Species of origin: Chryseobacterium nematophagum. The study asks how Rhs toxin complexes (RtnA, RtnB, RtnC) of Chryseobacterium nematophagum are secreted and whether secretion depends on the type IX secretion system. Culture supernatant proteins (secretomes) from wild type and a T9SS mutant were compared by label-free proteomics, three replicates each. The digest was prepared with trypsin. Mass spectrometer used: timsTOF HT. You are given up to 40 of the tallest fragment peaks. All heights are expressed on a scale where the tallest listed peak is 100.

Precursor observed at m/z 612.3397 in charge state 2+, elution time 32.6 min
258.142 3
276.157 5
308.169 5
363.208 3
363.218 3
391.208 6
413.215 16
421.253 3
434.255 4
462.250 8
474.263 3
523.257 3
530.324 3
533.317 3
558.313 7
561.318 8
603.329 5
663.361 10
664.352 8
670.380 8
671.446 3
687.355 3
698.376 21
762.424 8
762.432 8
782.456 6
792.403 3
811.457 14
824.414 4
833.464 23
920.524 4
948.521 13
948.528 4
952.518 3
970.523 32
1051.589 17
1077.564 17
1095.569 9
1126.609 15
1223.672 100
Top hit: PGVHAVHIHEK
Match probability: 0.99
Modifications: none; Calculated mass: 1222.6571 Da; Mass error: +6.3 ppm; Matched intensity: 83%; Bond coverage: 9 of 10; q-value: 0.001; From protein: Superoxide dismutase family protein (D1631_03185, A0A3M7TDQ3); Residues: 59-69; Organism: Chryseobacterium nematophagum; Peptide ends: one end was not made by the enzyme
Peak annotations: {"y2-H2O+": 258.142, "y2+": 276.157, "a4+": 363.218, "b4+": 391.208, "y3+": 413.215, "a5+": 434.255, "b5+": 462.250, "a6+": 533.317, "b6+": 561.318, "prec-H2O++": 603.329, "y5+": 663.361, "a7+": 670.380, "b7+": 698.376, "y6+": 762.424, "b8+": 811.457, "y7+": 833.464, "a9+": 920.524, "b9+": 948.521, "y8-H2O+": 952.518, "y8+": 970.523, "y9-H2O+": 1051.589, "b10+": 1077.564, "y10+": 1126.609, "prec+": 1223.672}